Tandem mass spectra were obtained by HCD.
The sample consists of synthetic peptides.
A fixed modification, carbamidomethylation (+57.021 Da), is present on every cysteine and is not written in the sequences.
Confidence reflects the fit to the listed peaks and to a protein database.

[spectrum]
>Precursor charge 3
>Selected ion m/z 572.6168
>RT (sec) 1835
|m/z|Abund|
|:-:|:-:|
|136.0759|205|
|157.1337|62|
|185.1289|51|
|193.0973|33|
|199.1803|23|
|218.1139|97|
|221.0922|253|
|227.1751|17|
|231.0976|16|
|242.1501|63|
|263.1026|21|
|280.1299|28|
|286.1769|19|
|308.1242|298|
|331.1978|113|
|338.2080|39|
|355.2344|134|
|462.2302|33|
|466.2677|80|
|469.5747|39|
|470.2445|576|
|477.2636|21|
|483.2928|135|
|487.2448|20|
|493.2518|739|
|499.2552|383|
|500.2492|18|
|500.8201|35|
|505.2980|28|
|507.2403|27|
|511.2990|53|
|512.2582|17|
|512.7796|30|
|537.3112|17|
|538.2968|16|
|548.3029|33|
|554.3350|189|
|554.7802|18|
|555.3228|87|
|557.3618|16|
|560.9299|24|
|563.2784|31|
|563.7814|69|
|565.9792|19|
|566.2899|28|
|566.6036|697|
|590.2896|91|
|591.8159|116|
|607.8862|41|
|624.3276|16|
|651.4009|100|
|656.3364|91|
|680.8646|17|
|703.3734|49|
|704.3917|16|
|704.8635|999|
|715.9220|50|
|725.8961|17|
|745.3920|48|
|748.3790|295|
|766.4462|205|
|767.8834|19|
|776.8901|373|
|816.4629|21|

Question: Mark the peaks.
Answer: y4 (462.2302); y5 +Q (590.2896); y6 +I (703.3734); y7 +L (816.4629); y8^2 +H (477.2636); y9^2 +A (512.7796); y10^2 +A (548.3029); y11^2 +S (591.8159); y12^2 +E (656.3364); y13^2 +P (704.8635); y13^3 (470.2445); y14^2 +S (748.3790); y14^3 (499.2552); y15^2 +G (776.8901); b2 +YG (221.0922); b3 +S (308.1242); b10^2 (507.2403); b11^2 +I (563.7814); y15-H2O^2 (767.8834); b11-H2O^2 (554.7802); a2 (193.0973); a3 (280.1299); int LI-CO (199.1803); int LI (227.1751); int IQ (242.1501); int LIQ (355.2344); imm Y (136.0759)

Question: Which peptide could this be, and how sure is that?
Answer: YGSPESAAHLIQASER
Est. probability: 0.99